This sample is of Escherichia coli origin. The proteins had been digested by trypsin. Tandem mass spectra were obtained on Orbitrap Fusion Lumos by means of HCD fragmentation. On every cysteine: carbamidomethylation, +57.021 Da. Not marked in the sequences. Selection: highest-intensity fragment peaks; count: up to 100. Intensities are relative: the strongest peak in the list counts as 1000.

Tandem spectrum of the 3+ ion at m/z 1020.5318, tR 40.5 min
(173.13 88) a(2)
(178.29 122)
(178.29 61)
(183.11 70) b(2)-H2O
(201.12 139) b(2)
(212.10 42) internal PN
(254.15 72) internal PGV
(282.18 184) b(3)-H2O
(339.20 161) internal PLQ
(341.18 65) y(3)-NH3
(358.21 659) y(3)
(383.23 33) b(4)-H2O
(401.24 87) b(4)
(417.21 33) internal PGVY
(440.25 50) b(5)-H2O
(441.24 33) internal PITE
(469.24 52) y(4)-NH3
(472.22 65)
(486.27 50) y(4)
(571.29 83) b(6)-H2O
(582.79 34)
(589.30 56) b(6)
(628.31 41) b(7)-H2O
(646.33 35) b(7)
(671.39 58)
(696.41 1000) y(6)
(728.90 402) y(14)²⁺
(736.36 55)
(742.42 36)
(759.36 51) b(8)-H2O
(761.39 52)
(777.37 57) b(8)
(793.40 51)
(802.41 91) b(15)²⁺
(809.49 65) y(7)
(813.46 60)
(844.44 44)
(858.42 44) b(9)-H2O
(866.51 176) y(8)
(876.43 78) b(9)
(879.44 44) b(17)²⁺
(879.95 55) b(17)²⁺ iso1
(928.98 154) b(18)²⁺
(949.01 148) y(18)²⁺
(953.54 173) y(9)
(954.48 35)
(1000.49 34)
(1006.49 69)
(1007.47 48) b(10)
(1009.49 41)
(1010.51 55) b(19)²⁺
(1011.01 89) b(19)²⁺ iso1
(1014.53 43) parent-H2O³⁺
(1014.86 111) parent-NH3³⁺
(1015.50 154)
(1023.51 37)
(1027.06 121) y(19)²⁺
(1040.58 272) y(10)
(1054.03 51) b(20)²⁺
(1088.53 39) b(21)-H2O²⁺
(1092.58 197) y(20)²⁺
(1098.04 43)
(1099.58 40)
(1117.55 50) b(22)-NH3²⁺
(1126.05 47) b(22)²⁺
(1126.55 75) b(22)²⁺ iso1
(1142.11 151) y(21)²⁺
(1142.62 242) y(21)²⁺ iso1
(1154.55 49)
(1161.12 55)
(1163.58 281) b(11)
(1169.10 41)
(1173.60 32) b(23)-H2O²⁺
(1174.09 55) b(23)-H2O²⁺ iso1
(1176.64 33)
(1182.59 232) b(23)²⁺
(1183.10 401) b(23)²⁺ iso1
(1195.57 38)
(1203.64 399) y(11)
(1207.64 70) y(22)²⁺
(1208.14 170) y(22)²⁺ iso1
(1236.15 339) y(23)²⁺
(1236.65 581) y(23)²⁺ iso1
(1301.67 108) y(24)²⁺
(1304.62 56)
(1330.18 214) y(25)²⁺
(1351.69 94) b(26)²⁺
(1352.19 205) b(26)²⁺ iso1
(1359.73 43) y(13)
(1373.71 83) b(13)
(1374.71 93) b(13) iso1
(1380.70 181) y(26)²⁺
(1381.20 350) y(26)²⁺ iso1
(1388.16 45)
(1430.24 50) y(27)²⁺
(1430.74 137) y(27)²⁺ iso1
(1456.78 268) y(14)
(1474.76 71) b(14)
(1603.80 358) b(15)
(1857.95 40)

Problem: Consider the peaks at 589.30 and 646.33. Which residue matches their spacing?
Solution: Peak-to-peak difference 57.03; matches glycine (G), residue mass 57.02.

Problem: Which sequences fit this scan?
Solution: VTVTGMGMVMRPITEPGVYSSGIPLQPNK, probability 99%
Likely interfering peptide: DKGYLM[Oxidation]SGDLVIVTQGDVMSTVGSTNTTR/3 at m/z 1021.16, with 736.36 (y(7)), 1023.51 (y(10)), 1154.55 (y(11)), 1195.57 (b(11))